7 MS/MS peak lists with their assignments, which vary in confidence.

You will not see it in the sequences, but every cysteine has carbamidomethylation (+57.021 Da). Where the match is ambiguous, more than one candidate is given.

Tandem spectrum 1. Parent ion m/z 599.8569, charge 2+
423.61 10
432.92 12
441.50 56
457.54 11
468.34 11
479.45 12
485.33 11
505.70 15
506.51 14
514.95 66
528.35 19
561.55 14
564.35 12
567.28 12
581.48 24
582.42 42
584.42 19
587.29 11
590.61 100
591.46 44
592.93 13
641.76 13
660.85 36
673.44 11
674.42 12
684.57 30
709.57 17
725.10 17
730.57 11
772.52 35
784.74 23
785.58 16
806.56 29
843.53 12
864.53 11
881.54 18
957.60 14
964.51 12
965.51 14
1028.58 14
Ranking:
  AVANATAQLVLK | fairly high
Fragment matches: 772.52 -> y7+; 843.53 -> y8+; 957.60 -> y9+; 479.45 -> y9++; 1028.58 -> y10+; 514.95 -> y10++; 564.35 -> y11++; 528.35 -> b6+; 582.42 -> y5-H2O+; 590.61 -> precursor-H2O++

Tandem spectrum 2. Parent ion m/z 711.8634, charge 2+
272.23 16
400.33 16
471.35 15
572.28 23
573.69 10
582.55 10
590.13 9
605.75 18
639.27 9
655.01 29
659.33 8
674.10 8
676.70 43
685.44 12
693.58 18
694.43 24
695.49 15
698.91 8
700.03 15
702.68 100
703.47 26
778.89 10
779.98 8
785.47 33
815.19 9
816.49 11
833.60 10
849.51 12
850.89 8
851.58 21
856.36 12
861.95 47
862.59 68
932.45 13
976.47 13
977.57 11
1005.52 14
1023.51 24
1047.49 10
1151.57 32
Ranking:
  VLYACMLTAQPR | high
Fragment matches: 272.23 -> y2+; 400.33 -> y3+; 471.35 -> y4+; 572.28 -> y5+; 685.44 -> y6+; 816.49 -> y7+; 976.47 -> y8+; 1047.49 -> y9+; 605.75 -> y10++; 851.58 -> b7+; 1023.51 -> b9+; 1151.57 -> b10+; 1005.52 -> b9-H2O+; 702.68 -> precursor-H2O++

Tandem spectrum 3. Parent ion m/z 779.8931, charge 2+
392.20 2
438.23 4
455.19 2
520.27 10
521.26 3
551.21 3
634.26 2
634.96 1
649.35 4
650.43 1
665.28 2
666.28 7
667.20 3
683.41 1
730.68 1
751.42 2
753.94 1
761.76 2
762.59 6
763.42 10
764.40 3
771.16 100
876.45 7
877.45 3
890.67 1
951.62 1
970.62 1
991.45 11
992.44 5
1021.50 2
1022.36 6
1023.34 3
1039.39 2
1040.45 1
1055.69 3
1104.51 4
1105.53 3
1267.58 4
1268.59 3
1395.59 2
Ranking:
  QYYLDLNEPYLK | high
Fragment matches: 520.27 -> y4+; 649.35 -> y5+; 763.42 -> y6+; 876.45 -> y7+; 991.45 -> y8+; 1104.51 -> y9+; 1267.58 -> y10+; 455.19 -> b3+; 1039.39 -> b8+; 438.23 -> b3-NH3+; 551.21 -> b4-NH3+; 665.28 -> b5-H2O+; 666.28 -> b5-NH3+; 1022.36 -> b8-NH3+; 1395.59 -> b11-NH3+; 771.16 -> precursor-H2O++; 521.26 -> y4+ 13C; 650.43 -> y5+ 13C; 667.20 -> b5-NH3+ 13C; 764.40 -> y6+ 13C; 877.45 -> y7+ 13C; 992.44 -> y8+ 13C; 1023.34 -> b8-NH3+ 13C; 1040.45 -> b8+ 13C; 1105.53 -> y9+ 13C; 1268.59 -> y10+ 13C

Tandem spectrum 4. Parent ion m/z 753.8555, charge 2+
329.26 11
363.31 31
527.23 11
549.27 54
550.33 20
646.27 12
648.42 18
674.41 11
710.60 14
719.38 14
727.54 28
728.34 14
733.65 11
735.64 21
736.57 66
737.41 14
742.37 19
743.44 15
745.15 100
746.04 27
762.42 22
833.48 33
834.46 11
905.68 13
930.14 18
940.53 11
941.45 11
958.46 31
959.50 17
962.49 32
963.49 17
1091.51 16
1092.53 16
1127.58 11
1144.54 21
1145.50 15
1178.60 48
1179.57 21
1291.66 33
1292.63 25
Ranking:
  SQLSEEANVWSEK | high
Fragment matches: 363.31 -> y3+; 549.27 -> y4+; 648.42 -> y5+; 762.42 -> y6+; 833.48 -> y7+; 962.49 -> y8+; 1091.51 -> y9+; 1178.60 -> y10+; 1291.66 -> y11+; 710.60 -> y12++; 329.26 -> b3+; 674.41 -> b6+; 958.46 -> b9+; 1144.54 -> b10+; 527.23 -> b5-H2O+; 940.53 -> b9-H2O+; 1127.58 -> b10-NH3+; 646.27 -> y11++ or a6+; 745.15 -> precursor-H2O++; 550.33 -> y4+ 13C; 834.46 -> y7+ 13C; 959.50 -> b9+ 13C; 963.49 -> y8+ 13C; 1145.50 -> b10+ 13C; 1179.57 -> y10+ 13C; 1292.63 -> y11+ 13C

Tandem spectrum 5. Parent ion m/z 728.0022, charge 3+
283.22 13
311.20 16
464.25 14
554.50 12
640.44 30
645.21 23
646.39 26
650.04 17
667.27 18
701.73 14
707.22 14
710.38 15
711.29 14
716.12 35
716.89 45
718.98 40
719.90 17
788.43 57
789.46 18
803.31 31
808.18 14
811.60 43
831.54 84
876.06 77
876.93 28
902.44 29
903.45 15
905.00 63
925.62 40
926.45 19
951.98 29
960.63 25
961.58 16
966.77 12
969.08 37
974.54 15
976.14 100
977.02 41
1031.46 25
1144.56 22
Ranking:
  CATVECSVNMVKPTDIDSR | high
Fragment matches: 803.31 -> y7+; 811.60 -> y14++; 876.06 -> y15++; 925.62 -> y16++; 976.14 -> y17++; 808.18 -> b7+; 1144.56 -> y10-NH3+; 951.98 -> b17-H2O++

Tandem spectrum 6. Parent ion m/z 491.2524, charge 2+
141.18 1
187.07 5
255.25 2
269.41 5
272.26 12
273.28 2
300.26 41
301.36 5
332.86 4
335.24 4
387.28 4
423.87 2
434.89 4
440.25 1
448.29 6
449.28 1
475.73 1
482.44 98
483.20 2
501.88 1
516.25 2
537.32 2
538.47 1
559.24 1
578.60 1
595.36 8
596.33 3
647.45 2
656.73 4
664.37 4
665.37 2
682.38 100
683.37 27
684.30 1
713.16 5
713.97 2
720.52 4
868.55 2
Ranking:
  LWSFICR | high
Fragment matches: 335.24 -> y2+; 448.29 -> y3+; 595.36 -> y4+; 682.38 -> y5+; 434.89 -> y6++; 300.26 -> b2+; 387.28 -> b3+; 647.45 -> b5+; 664.37 -> y5-H2O+; 332.86 -> y5-H2O++; 516.25 -> b4-H2O+; 272.26 -> a2+; 482.44 -> precursor-H2O++; 449.28 -> y3+ 13C; 596.33 -> y4+ 13C; 683.37 -> y5+ 13C

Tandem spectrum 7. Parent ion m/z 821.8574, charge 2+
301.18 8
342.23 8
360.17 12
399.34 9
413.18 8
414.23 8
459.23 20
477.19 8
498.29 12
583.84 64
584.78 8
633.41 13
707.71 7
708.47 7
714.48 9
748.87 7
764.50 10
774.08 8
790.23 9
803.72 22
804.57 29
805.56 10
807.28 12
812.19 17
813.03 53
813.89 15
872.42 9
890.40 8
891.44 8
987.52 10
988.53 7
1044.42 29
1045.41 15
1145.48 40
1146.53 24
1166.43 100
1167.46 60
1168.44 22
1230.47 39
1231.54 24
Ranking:
  EFTVPEGM[Oxidation]DCSQVK | low
Fragment matches: 1166.43 -> y10+; 583.84 -> y10++; 633.41 -> y11++; 477.19 -> b4+; 360.17 -> b3-H2O+; 459.23 -> b4-H2O+; 813.03 -> precursor-H2O++; 1167.46 -> y10+ 13C

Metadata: Organism(s): Magallana gigas. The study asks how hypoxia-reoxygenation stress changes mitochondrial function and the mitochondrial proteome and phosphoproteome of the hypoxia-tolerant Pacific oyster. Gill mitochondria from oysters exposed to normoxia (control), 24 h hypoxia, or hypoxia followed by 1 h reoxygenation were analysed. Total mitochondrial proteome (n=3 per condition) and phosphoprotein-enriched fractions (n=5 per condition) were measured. Digested with trypsin. Fragment tolerance: 0.5 m/z.